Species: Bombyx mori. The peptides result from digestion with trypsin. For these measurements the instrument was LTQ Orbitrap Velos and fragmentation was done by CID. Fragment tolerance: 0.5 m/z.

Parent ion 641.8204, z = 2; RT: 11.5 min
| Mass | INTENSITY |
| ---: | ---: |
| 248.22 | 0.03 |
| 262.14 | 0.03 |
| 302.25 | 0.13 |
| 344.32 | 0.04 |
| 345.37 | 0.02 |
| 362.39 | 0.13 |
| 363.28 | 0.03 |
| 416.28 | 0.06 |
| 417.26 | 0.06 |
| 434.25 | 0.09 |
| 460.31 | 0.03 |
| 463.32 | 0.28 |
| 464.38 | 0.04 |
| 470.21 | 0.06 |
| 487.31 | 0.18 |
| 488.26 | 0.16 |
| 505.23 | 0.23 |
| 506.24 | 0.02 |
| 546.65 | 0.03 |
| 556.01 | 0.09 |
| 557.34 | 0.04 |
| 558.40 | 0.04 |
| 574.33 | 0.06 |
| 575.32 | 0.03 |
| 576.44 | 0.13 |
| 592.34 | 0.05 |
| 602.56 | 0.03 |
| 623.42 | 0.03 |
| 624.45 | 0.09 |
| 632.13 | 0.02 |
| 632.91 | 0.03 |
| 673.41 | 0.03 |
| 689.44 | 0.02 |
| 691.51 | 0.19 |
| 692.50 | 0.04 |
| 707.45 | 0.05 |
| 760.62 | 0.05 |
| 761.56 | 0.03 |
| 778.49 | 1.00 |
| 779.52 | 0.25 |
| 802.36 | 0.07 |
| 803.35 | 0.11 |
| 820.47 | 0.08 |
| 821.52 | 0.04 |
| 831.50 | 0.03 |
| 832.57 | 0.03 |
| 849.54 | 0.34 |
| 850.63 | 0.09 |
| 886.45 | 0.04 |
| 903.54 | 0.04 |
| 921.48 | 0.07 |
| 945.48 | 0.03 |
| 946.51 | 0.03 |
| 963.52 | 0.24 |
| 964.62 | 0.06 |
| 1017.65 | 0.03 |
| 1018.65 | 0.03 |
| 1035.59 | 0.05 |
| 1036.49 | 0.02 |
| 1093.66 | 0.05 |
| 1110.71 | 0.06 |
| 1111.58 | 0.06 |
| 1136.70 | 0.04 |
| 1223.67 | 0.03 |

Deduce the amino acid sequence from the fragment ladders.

Taking the precursor at m/z 641.8204 with its charge of 2+, we get a neutral mass of 1281.626 Da.

y series (read from the C-terminus; start 19.018, water plus a proton):
y2 248.22: +229.20 = a gap that could be D + N, or K/Q + T
y3 362.39: +114.17 = N
y4 463.32: +100.93 = T
y5 576.44: +113.12 = L/I
y6 691.51: +115.07 = D
y7 778.49: +86.98 = S
y8 849.54: +71.05 = A
y9 963.52: +113.98 = N
y10 1110.71: +147.19 = F
What is left from the last y ion to MH+: 171.92 = a gap that could be A + T, or D + G

b ions read from the N-terminal end; the starting point is a proton (1.007):
b ion 434.25: +433.24 = an unassigned stretch
b ion 505.23: +70.98 = A
b ion 592.34: +87.11 = S
b ion 707.45: +115.11 = D
b ion 820.47: +113.02 = L/I
b ion 921.48: +101.01 = T
b ion 1035.59: +114.11 = N
b ion 1136.70: +101.11 = T
Delta mass, final b ion to full peptide (MH+ minus water): 127.92 = K/Q

From these steps alone: {171.92}FNASDLTNT(K/Q). Leu and Ile weigh the same, so both are written L.

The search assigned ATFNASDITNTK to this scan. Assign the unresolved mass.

The gap of 171.92 is AT, calculated 172.085.
The peptide's calculated mass is 1281.620 Da.

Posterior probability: 99%
Ion assignments:
- y2, 248.22
- b3-H2O, 302.25
- y3-H2O, 344.32
- y3, 362.39
- y3 iso1, 363.28
- b4-H2O, 416.28
- b4-NH3, 417.26
- b4, 434.25
- y4, 463.32
- y4 iso1, 464.38
- b5-H2O, 487.31
- b5, 505.23
- b5 iso1, 506.24
- y10²⁺, 556.01
- b6-H2O, 574.33
- y5, 576.44
- b6, 592.34
- p-H2O²⁺, 632.91
- y6-H2O, 673.41
- b7-H2O, 689.44
- y6, 691.51
- y6 iso1, 692.50
- b7, 707.45
- y7, 778.49
- y7 iso1, 779.52
- b8-H2O, 802.36
- b8-NH3, 803.35
- b8, 820.47
- b8 iso1, 821.52
- y8-H2O, 831.50
- y8, 849.54
- y8 iso1, 850.63
- b9-H2O, 903.54
- b9, 921.48
- y9-H2O, 945.48
- y9-NH3, 946.51
- y9, 963.52
- y9 iso1, 964.62
- b10, 1035.59
- b10 iso1, 1036.49
- y10-NH3, 1093.66
- y10, 1110.71
- b11, 1136.70